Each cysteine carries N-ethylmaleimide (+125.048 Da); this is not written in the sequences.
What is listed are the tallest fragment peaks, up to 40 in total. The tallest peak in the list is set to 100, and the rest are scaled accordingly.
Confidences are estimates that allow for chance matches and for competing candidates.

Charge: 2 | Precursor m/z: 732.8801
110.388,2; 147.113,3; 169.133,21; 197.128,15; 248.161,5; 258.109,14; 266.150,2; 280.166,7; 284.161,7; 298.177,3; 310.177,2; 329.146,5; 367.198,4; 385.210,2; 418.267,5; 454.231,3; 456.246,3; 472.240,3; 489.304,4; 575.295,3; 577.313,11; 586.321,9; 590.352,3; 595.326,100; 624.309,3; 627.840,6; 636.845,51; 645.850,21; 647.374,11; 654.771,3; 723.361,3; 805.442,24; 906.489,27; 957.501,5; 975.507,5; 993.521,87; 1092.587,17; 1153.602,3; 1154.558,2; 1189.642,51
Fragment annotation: 147.113 y1 +K; 248.161 y2 +T; 418.267 y4 +GL; 489.304 y5 +A; 590.352 y6 +T; 647.374 y7 +G; 805.442 y9 +AS; 906.489 y10 +T; 993.521 y11 +S; 1092.587 y12 +V; 1189.642 y13 +P; 595.326 y13^2; 645.850 y14^2 +T; 472.240 b5; 975.507 y11-H2O; 586.321 y13-H2O^2; 636.845 y14-H2O^2; 258.109 b3-H2O; 454.231 b5-H2O; 169.133 int(PV-CO); 197.128 int(PV); 266.150 int(PVS-H2O); 280.166 int(TPV-H2O); 284.161 int(PVS); 298.177 int(TPV); 385.210 int(STPV); 456.246 int(PVSTA)
Proposed peptide: SSTPVSTASGTAGLTK
Reliability: 99%
Alternative assignments: none in contention
PTMs: none
Error: -0.8 ppm
Matched intensity: 91%
Bonds covered: 12 of 15
From protein: Other/SCY1 protein kinase (AAT19DRAFT_15193, A0A2T0A6T6)
Residues: 944-959
Taxon: Rhodotorula toruloides
Precursor neutral mass: 1463.746 Da
Residues the ladder does not order: A8-S9, G13-L14

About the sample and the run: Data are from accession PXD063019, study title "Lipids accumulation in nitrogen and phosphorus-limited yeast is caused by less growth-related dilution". The study's record names Yarrowia lipolytica and Rhodotorula toruloides. Experimental condition: strain: IFO0880; material: cells; method: label-free data-dependent acquisition, Orbitrap Fusion Lumos. Protease for the digest: trypsin. Fragmentation was carried out by HCD.